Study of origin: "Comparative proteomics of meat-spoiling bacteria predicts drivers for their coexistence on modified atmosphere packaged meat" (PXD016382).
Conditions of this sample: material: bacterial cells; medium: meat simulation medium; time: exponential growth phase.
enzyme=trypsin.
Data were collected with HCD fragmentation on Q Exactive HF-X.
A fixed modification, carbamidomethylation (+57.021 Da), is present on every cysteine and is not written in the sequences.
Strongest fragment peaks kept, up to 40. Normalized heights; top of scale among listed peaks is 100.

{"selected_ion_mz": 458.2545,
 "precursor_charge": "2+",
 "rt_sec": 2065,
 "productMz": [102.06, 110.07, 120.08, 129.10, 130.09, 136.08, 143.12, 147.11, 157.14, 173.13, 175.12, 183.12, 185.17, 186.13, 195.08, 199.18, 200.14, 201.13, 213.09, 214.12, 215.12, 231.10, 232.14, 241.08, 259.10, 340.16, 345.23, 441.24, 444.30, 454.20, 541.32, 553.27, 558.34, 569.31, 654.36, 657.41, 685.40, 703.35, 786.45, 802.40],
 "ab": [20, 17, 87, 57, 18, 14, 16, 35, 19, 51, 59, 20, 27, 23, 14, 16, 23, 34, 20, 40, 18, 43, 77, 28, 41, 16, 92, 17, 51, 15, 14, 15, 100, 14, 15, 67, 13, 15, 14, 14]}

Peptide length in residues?
It contains 8 residues.

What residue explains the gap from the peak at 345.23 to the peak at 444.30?
Delta = 99.07; match: valine (V) (residue mass 99.07).

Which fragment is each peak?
[(102.06, "a1"), (175.12, "y1"), (186.13, "VN-CO internal"), (214.12, "VN internal"), (215.12, "y2-NH3"), (231.10, "a2"), (232.14, "y2"), (241.08, "b2-H2O"), (259.10, "b2"), (340.16, "b3-H2O"), (345.23, "y3"), (444.30, "y4"), (454.20, "b4-H2O"), (541.32, "y5-NH3"), (553.27, "b5-H2O"), (558.34, "y5"), (657.41, "y6")]

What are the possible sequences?
EEVNVIGR
Reliability: very high
Close rivals: nothing close

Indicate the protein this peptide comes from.
Prenyltransferase (RAK27_00705, A0AAW9JU10, Carnobacterium maltaromaticum), residues 75 to 82.

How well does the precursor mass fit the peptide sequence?
The error is +13.4 ppm relative to the theoretical m/z of 458.2483.